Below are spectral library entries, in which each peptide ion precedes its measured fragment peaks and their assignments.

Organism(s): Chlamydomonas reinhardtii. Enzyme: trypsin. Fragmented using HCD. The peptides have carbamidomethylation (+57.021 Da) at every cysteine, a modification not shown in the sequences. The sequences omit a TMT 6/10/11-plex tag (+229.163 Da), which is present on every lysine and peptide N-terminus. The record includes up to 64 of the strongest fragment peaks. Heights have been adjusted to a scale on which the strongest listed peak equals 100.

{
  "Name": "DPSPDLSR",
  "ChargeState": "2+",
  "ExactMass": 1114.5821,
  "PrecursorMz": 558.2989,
  "data": [[110.071, 4], [112.087, 14, "immonium R-NH3"], [115.087, 7], [116.070, 5], [136.076, 14], [157.108, 3, "y1-H2O"], [158.092, 12, "y1-NH3"], [175.119, 53, "y1"], [175.156, 2], [185.092, 4, "int. PS"], [188.159, 4], [197.128, 3], [201.098, 2], [213.087, 7, "int. PD"], [230.170, 31, "intact tag"], [244.140, 2, "y2-H2O"], [245.124, 8, "y2-NH3"], [248.180, 3], [250.182, 3], [262.150, 2, "y2"], [273.212, 17], [290.145, 5], [300.704, 2], [314.701, 2], [326.170, 3, "int. PDL"], [343.253, 2], [345.176, 2], [345.197, 59, "b1"], [357.222, 2, "y3-H2O"], [358.207, 3, "y3-NH3"], [365.226, 4], [375.234, 46, "y3"], [376.276, 7], [379.223, 9], [387.199, 7], [397.170, 3, "int. PSPD"], [436.236, 38], [436.571, 16], [446.757, 5], [460.755, 3], [482.326, 2], [501.285, 5, "a3"], [511.271, 3, "b3-H2O"], [518.287, 5], [527.281, 2], [529.281, 14, "b3"], [530.802, 2], [537.284, 2], [549.293, 4, "precursor-H2O++"], [566.794, 9], [570.287, 2, "y5-NH3"], [575.793, 4], [587.315, 5, "y5"], [611.369, 4], [620.291, 2], [740.414, 6], [741.359, 49, "b5"], [753.388, 8, "y7-H2O"], [771.398, 100, "y7"], [771.462, 2], [854.444, 5, "b6"], [941.473, 4, "b7"], [958.467, 2], [959.474, 2]]
}
Probability correct: 0.99

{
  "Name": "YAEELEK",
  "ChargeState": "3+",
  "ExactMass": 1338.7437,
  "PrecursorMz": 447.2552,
  "data": [[112.087, 1], [112.112, 1], [120.080, 1], [136.075, 4, "immonium Y"], [140.143, 2], [149.023, 100], [149.044, 1], [157.125, 2], [158.092, 1], [167.033, 8], [167.055, 8], [168.054, 1], [169.051, 3], [173.149, 1], [175.118, 7], [175.155, 1], [176.159, 1], [188.159, 2], [197.127, 5], [209.091, 1], [215.138, 3], [223.062, 2], [225.042, 1], [229.166, 1], [230.158, 1], [230.169, 30, "intact tag"], [241.153, 1], [244.156, 6, "y2-H2O++"], [244.269, 1], [279.186, 1], [326.982, 1], [331.251, 1], [344.993, 3], [358.261, 1, "y1-H2O"], [359.026, 9], [361.024, 24], [365.237, 6, "a1"], [376.274, 48, "y1"], [393.232, 16, "b1"], [436.273, 5, "a2"], [464.269, 23, "b2"], [487.306, 13, "y2-H2O"], [505.316, 37, "y2"], [565.315, 8, "a3"], [592.308, 1], [593.310, 39, "b3"], [618.400, 6, "y3"], [624.349, 3], [694.358, 15, "a4"], [704.342, 1, "b4-H2O"], [722.353, 35, "b4"], [835.437, 1, "b5"]]
}
Probability correct: 0.99

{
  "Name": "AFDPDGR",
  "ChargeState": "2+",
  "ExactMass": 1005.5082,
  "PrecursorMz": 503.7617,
  "data": [[110.071, 1], [112.087, 4, "immonium R-NH3"], [113.071, 1], [115.086, 2], [116.070, 3], [120.080, 1, "immonium F"], [157.108, 2, "y1-H2O"], [158.092, 10, "y1-NH3"], [172.107, 3], [173.092, 2], [175.118, 12, "y1"], [185.091, 1, "int. DP-CO"], [188.159, 2], [197.102, 1], [198.087, 2], [213.086, 4, "int. DP"], [215.113, 9, "y2-NH3"], [230.169, 20, "intact tag"], [232.139, 100, "y2"], [269.124, 1], [270.108, 1, "int. PDG"], [273.211, 7, "a1"], [284.134, 1], [287.134, 2], [301.206, 17, "b1"], [330.141, 2, "y3-NH3"], [366.176, 1], [376.274, 2], [382.219, 1], [384.186, 2], [420.279, 5, "a2"], [426.208, 1, "y4-H2O"], [427.192, 7, "y4-NH3"], [443.048, 1], [444.218, 49, "y4"], [448.274, 13, "b2"], [465.301, 3], [491.316, 6], [563.300, 67, "b3"], [563.374, 1], [604.294, 2], [703.393, 1], [775.379, 13, "b5"], [777.349, 1], [832.402, 1, "b6"], [848.387, 3], [849.386, 5], [851.397, 3]]
}
Probability correct: 0.99